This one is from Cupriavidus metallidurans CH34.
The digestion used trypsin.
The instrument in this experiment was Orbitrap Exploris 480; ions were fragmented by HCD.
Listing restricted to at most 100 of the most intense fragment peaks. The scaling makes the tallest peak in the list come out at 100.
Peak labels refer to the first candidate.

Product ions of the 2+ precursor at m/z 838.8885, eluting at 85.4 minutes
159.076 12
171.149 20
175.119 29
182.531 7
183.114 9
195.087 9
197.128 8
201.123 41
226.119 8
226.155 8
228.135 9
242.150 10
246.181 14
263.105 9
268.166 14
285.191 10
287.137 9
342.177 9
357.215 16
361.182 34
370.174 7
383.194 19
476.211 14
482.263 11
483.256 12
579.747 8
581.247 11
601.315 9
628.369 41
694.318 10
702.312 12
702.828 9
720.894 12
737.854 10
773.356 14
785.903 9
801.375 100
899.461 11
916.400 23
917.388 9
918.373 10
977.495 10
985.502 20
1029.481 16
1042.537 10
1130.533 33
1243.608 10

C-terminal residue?
Arginine (R).

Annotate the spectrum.
y1 +R (175.119) | y3 +GE (361.182) | y4 +D (476.211) | y7 +PLD (801.375) | y8 +D (916.400) | y9 +L (1029.481) | y10 +T (1130.533) | y11 +L (1243.608) | b2 +SA (159.076) | b4 +AG (287.137) | b5-CH4SO (370.174) | b6-CH4SO (483.256)

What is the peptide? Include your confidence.
SAAGM[Oxidation]LTLDPLDDGER
Probability: 0.90
Alternatives: n/a

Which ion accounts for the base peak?
At m/z 801.375 the ion is y7, which denotes the last 7 residues (PLDDGER), charge 1+.